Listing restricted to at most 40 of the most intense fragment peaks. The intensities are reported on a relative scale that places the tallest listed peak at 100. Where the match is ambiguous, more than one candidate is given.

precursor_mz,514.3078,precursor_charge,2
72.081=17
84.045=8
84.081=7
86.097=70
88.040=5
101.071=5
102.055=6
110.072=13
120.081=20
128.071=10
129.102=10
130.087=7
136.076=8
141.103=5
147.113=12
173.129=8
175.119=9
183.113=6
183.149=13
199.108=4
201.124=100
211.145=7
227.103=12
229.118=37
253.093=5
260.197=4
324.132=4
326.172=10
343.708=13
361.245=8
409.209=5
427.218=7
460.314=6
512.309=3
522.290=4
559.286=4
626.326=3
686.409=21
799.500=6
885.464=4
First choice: DILPEVTLK (confidence 0.99)
Modified residues: none
Calculated monoisotopic mass: 1026.5961 Da
From protein: Medium-chain acyl-CoA ligase ACSF2, mitochondrial (acs-1, Q9UAV8)
Position in protein: 186-194
Stretches of unproven order: D1-I2, P4-E5
Assigned peaks:
mz,ion
72.081,imm(V)
84.045,imm(E-H2O)
84.081,imm(K-NH3)
86.097,imm(L/I)
88.040,a1
102.055,imm(E)
129.102,y1-H2O
130.087,y1-NH3
147.113,y1
183.149,int LP-CO
199.108,int PE-CO
201.124,a2
211.145,int LP
227.103,int PE
229.118,b2
260.197,y2
326.172,int PEV
343.708,y6(2+)
361.245,y3
427.218,int PEVT
460.314,y4
686.409,y6
799.500,y7

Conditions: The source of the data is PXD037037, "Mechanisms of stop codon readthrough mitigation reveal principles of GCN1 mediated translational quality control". Species in the dataset: Caenorhabditis elegans and Homo sapiens. The digestion used trypsin. MS2 spectra: HCD, acquired on Q Exactive HF.